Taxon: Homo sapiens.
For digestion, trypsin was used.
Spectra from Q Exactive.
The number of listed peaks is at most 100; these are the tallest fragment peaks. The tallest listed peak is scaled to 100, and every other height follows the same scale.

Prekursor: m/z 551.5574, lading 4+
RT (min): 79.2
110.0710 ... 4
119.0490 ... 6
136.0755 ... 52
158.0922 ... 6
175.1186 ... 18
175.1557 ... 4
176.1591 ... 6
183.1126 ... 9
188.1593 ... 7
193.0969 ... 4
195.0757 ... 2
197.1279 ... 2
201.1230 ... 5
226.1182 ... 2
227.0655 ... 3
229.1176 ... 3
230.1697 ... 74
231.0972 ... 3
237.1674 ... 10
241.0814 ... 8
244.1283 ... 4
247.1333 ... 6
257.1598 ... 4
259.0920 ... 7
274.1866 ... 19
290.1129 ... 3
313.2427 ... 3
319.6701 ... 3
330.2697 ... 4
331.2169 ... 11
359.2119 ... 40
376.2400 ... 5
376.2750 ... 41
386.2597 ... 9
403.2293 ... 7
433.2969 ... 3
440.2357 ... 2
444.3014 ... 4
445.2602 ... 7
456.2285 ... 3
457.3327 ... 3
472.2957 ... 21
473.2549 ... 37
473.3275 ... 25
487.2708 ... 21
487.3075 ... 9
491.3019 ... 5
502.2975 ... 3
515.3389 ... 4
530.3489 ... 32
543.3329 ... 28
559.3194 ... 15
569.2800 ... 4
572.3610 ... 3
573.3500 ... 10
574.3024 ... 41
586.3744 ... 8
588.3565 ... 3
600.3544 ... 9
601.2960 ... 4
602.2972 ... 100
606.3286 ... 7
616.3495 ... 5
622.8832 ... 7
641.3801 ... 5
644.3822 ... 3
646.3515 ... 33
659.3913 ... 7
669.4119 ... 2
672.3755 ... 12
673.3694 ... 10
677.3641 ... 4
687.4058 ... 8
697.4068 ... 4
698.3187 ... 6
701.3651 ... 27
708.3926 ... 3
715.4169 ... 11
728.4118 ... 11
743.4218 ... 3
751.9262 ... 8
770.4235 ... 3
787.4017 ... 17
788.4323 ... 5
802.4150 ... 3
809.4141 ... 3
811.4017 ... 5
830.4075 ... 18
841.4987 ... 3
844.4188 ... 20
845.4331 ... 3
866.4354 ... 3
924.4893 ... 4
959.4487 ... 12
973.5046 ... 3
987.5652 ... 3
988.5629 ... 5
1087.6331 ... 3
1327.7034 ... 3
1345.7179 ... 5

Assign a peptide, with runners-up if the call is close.
1) [TMT6plex]-ENEVEEVK[TMT6plex]EEGPK[TMT6plex], secure

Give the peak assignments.
376.2750 → y1
473.3275 → y2
237.1674 → y2++
530.3489 → y3
659.3913 → y4
788.4323 → y5
573.3500 → y6++
622.8832 → y7++
687.4058 → y8++
751.9262 → y9++
359.2119 → b1
473.2549 → b2
602.2972 → b3
701.3651 → b4
830.4075 → b5
959.4487 → b6
708.3926 → b8++
641.3801 → y4-H2O
770.4235 → y5-H2O
456.2285 → b2-NH3
331.2169 → a1
445.2602 → a2
574.3024 → a3
673.3694 → a4
802.4150 → a5
201.1230 → int(EV-CO)
229.1176 → int(EV)
231.0972 → int(EE-CO)
241.0814 → int(EE-H2O)
259.0920 → int(EE)
457.3327 → int(VK[TMT6plex])
487.3075 → int(K[TMT6plex]E)
586.3744 → int(EVK[TMT6plex])
616.3495 → int(K[TMT6plex]EE)
715.4169 → int(EEVK[TMT6plex])
230.1697 → whole tag